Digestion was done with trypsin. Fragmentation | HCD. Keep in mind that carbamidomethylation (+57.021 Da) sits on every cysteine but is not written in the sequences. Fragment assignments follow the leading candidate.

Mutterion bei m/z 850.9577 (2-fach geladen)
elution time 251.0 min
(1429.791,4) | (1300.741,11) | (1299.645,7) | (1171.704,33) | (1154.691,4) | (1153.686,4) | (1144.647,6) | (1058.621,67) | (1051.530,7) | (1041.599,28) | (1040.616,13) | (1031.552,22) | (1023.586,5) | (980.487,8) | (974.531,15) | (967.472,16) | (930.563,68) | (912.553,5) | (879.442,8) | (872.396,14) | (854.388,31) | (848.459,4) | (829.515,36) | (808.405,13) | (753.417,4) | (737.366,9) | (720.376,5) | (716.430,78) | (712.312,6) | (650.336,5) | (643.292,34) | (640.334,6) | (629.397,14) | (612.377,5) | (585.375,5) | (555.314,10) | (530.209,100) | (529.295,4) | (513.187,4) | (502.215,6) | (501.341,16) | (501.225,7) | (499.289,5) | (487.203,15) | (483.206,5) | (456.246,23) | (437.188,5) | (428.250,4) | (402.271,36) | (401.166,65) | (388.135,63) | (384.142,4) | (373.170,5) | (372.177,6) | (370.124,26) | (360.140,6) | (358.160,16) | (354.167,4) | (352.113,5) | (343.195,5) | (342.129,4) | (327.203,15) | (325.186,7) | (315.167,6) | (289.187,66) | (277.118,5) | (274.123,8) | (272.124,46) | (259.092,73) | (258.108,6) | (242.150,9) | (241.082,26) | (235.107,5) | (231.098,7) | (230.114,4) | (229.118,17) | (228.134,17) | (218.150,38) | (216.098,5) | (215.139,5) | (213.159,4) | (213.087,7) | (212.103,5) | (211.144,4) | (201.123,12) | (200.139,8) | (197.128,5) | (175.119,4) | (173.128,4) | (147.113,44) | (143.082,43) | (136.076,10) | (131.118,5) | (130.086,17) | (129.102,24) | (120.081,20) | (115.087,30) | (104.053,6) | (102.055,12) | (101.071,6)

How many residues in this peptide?
It contains 15 residues.

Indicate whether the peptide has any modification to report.
Yes, it has carbamylation on the N-terminus.

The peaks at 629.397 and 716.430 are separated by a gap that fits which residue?
Difference 87.033, in line with serine (S) (residue mass 87.032).

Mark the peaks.
b4	530.209
y7	716.430
internal EE	259.092
y9	930.563
y10	1058.621
y3	289.187
b3	401.166
internal EEE	388.135
b2	272.124
y1	147.113
b1	143.082
y2	218.150
y4	402.271
y8	829.515
b5	643.292
y11	1171.704
b7-H2O	854.388
a1	115.087
y10-NH3	1041.599
internal EEE-H2O	370.124
internal EE-H2O	241.082
y1-H2O	129.102
y1-NH3	130.086
internal QV	228.134
b8-H2O	967.472
y5	501.341
b7	872.396
y6	629.397
y10-H2O	1040.616
Imm-E	102.055
y2-NH3	201.123
y12	1300.741
internal IQ	242.150
y2-H2O	200.139
internal IQT-H2O	325.186
b11	1299.645
internal EE-CO	231.098
internal EEI	372.177
Imm-Q	101.071
a4	502.215
internal SQV	315.167
y6-NH3	612.377
internal TL	215.139
internal SQ	216.098
internal QT-H2O	212.103
internal TL-H2O	197.128
y9-H2O	912.553
internal IQT	343.195
a3	373.170
internal QT	230.114
y11-H2O isotope	1154.691
internal VL	213.159
y11-H2O	1153.686
internal LSQV	428.250
y13	1429.791
internal EEI-H2O	354.167

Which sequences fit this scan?
[+43.0058]-VEEEIQTLSQVLAAK (confidence 99%)

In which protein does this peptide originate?
Tumor protein D52 (TPD52, P55327), residues 86 to 100.

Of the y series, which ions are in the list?
y1, y2, y3, y4, y5, y6, y7, y8, y9, y10, y11, y12 and y13.

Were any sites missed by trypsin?
There are none.